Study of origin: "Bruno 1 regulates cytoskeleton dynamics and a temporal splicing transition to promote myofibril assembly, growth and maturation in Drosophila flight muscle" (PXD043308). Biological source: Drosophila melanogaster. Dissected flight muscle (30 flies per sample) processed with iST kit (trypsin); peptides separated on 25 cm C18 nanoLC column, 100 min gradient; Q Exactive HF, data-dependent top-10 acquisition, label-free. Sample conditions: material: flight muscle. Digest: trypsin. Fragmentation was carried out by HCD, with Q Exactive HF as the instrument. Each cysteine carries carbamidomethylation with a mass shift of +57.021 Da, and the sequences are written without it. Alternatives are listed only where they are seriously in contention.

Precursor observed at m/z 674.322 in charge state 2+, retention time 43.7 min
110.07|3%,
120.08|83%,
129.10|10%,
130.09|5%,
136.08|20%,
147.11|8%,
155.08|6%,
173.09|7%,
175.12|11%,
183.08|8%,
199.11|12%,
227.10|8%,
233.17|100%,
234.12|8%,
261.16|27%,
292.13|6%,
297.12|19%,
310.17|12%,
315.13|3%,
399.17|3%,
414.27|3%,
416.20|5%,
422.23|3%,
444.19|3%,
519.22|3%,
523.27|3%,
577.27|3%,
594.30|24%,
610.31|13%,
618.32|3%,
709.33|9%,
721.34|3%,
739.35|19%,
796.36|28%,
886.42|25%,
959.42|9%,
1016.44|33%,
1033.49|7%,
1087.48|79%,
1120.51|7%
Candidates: {"FIAGYSDQYQR": "high"}
Modified residues: none
Formula: C61H86N16O19
Share of listed intensity explained: 67%
Bonds covered: 7 of 10
Observed mass: 1346.629 Da
Ions assigned: 120.08 = immonium F, 136.08 = immonium Y, 175.12 = y(1), 233.17 = a(2), 261.16 = b(2), 292.13 = QY internal, 577.27 = y(4)-NH3, 594.30 = y(4), 709.33 = y(5), 796.36 = y(6), 959.42 = y(7), 1016.44 = y(8), 1087.48 = y(9)